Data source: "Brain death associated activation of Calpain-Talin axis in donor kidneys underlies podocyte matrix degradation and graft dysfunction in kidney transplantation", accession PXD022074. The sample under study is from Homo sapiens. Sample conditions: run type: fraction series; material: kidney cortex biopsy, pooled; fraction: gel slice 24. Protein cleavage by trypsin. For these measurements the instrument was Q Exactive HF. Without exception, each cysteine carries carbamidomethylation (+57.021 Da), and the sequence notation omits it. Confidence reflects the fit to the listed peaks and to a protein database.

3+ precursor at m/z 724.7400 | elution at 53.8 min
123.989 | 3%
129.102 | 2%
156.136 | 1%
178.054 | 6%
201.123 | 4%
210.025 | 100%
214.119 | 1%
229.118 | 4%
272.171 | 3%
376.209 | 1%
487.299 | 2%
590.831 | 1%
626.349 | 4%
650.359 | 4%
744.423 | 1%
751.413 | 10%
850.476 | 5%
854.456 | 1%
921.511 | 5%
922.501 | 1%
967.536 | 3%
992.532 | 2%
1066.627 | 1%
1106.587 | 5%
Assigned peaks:
| m/z | ion |
|---|---|
| 272.171 | y2 |
| 487.299 | y4 |
| 650.359 | y5 |
| 751.413 | y6 |
| 376.209 | y6²⁺ |
| 850.476 | y7 |
| 921.511 | y8 |
| 1106.587 | y10 |
| 229.118 | b2 |
| 854.456 | b8 |
| 967.536 | b9 |
| 1066.627 | b10 |
| 590.831 | b11²⁺ |
| 626.349 | b12²⁺ |
| 201.123 | a2 |
Interpretation: N(deam)LVEKTPALVNAAVTYSKPR 95%
Modifications: deamidation on N1 | Molecular formula: C97H162N26O30 | Calculated mass: 2171.1950 Da | Cleavages seen: 11 of 19 | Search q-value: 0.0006 | Measured neutral mass: 2171.198 Da | Order not fixed by the main ion series: N1-L2, V3-A8, S17-K18, P19-R20